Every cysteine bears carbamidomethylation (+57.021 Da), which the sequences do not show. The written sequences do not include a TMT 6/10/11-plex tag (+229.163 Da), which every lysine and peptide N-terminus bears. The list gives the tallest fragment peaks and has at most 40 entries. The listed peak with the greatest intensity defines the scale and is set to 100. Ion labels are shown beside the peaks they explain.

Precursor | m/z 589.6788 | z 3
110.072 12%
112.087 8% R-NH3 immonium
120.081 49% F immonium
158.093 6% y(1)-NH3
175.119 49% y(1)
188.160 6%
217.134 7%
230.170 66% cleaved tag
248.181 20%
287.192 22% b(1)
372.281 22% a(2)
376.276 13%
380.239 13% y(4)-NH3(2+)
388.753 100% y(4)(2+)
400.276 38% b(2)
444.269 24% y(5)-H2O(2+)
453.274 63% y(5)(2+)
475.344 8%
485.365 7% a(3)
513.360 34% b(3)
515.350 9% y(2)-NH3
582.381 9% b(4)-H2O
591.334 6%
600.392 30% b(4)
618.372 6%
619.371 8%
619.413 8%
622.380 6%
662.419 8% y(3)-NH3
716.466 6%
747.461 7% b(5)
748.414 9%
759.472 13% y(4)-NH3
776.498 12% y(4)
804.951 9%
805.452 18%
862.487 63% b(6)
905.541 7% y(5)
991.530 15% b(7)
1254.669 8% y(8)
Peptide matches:
- GLLSFDEPFKR (confident)
Chemical formula: C77[13C]8H133N17[15N]2O21
Intensity explained: 83%
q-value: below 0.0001
Neutral mass: 1766.015 Da
Stretches of unproven order: P8-K10

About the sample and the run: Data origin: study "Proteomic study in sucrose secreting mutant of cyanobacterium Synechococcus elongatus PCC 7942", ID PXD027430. The sample material stems from Synechococcus elongatus PCC 7942 = FACHB-805. Recorded for this sample: strain: PCC 7942. Digestion of the proteins employed trypsin. These spectra were measured on Q Exactive HF.